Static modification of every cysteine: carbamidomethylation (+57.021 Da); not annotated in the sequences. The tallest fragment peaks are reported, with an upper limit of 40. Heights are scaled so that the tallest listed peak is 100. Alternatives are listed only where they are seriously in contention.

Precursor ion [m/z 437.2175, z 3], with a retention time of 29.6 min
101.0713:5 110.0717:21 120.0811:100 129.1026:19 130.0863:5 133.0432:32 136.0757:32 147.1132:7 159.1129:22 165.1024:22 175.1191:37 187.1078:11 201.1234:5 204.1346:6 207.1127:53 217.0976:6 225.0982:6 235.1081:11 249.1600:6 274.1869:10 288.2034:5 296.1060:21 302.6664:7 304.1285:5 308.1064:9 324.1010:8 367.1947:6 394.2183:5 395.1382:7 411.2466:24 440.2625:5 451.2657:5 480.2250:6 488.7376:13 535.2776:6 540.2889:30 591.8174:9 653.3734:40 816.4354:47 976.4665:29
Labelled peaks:
y(1)	175.1191
y(2)	274.1869
y(3)	411.2466
y(4)	540.2889
y(5)	653.3734
y(6)	816.4354
y(7)	976.4665
y(7)++	488.7376
b(2)	187.1078
y(3)-NH3	394.2183
y(7)-NH3++	480.2250
a(2)	159.1129
internal SF-CO	207.1127
internal SF-H2O	217.0976
internal SF	235.1081
internal CY-CO	296.1060
internal FC	308.1064
internal CY	324.1010
internal SFC	395.1382
immonium H	110.0717
immonium F	120.0811
immonium C(cam)	133.0432
immonium Y	136.0757
Ranking:
1) VSFCYLEHVR (secure, 99%)
Modified residues: only the fixed ones
Elemental formula: C59H88N16O16S
Precursor mass error: +1.7 ppm
Explained intensity: 82%
Cleavages seen: 8 of 9
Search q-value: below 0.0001
Observed mass: 1308.631 Da

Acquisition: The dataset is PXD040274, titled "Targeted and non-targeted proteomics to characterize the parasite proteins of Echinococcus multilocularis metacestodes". The biological source of the sample is Echinococcus multilocularis. Conditions of this sample: material: metacestode vesicle tissue; method: nanoLC C18, Q Exactive, data-dependent label-free. Protease for the digest: trypsin. The peptide ions were fragmented by HCD.